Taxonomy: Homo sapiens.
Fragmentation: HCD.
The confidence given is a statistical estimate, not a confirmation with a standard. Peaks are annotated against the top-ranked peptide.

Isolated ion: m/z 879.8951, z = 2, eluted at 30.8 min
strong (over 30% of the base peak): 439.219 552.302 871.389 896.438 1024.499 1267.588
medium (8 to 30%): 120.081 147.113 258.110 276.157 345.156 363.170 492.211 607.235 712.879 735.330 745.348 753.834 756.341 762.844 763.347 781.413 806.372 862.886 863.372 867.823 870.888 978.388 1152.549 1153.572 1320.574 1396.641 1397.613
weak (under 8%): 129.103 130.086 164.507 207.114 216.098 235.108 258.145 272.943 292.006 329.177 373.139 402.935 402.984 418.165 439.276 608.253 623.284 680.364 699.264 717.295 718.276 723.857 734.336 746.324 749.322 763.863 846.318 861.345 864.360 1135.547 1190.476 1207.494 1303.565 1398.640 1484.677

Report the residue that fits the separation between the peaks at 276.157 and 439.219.
The separation is 163.062, consistent with tyrosine (Y) at residue mass 163.063.

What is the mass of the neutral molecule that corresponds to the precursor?
Result 1757.776 Da; calc: (m/z − 1.00728) × 2.

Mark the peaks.
y1 = 147.113, y2 = 276.157, y3 = 439.219, y4 = 552.302, y5 = 680.364, y6 = 781.413, y7 = 896.438, y8 = 1024.499, y9 = 1152.549, y10 = 1267.588, y11 = 1396.641, y12++ = 762.844, y13++ = 806.372, b2 = 235.108, b3 = 363.170, b4 = 492.211, b5 = 607.235, b8 = 978.388, b10 = 1207.494, b11 = 1320.574, y1-H2O = 129.103, y1-NH3 = 130.086, y2-H2O = 258.145, y9-NH3 = 1135.547, y12-H2O++ = 753.834, b3-H2O = 345.156, b6-H2O = 717.295, b6-NH3 = 718.276, b7-NH3 = 846.318, b10-NH3 = 1190.476, b11-NH3 = 1303.565, a2 = 207.114, precursor-H2O++ = 870.888, precursor-NH3++ = 871.389, SQ internal = 216.098, QE internal = 258.110, QED internal = 373.139, Imm-F = 120.081, y12++ isotope = 763.347

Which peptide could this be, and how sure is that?
FSQEDQQDTQIYEK (99%)